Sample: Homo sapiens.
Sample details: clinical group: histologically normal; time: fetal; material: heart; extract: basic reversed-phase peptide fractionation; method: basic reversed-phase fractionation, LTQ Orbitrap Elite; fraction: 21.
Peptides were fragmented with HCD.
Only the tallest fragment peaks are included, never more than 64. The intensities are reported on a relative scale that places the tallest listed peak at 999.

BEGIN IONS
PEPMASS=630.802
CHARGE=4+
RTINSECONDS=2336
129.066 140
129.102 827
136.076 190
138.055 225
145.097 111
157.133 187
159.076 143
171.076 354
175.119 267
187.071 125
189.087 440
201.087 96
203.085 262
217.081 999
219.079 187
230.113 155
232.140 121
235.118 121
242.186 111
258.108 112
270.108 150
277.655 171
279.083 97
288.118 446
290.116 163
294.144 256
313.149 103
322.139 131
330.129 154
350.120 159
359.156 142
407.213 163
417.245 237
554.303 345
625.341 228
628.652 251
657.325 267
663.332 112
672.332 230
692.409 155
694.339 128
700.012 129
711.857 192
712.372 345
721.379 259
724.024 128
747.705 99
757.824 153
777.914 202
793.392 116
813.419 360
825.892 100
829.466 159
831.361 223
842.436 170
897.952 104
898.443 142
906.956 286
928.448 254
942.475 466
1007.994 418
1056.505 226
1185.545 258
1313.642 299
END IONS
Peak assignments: 175.12: y_1, 417.25: y_3, 554.30: y_4, 277.66: y_4++, 625.34: y_5, 712.37: y_6, 813.42: y_7, 407.21: y_7++, 928.45: y_8, 1056.51: y_9, 1185.55: y_10, 1313.64: y_11, 657.33: y_11++, 777.91: y_13++, 842.44: y_14++, 906.96: y_15++, 942.48: y_16++, 628.65: y_16+++, 1007.99: y_17++, 672.33: y_17+++, 217.08: b_2, 288.12: b_3, 359.16: b_4, 897.95: y_15-H2O++, 898.44: y_15-NH3++, 270.11: b_3-H2O, 189.09: a_2, 159.08: internal SA, 187.07: internal DA, 201.09: internal AE, 203.09: internal MA, 219.08: internal AM(ox), 230.11: internal EQ-CO, 242.19: internal LK, 258.11: internal EQ, 279.08: internal M(ox)M, 290.12: internal AAM(ox), 330.13: internal AEE, 350.12: internal AM(ox)M
Proposed sequence: TDAAM(ox)MAEELKKEQDTSAHLER - good; or TDAAMM(ox)AEELKKEQDTSAHLER - speculative
The peaks do not settle the modification site.
Mods: oxidation on M5 | Calculated monoisotopic mass: 2519.1632 Da | Intensity explained: 67% | Backbone bonds with an ion: 18 of 21 | Neutral mass: 2519.179 Da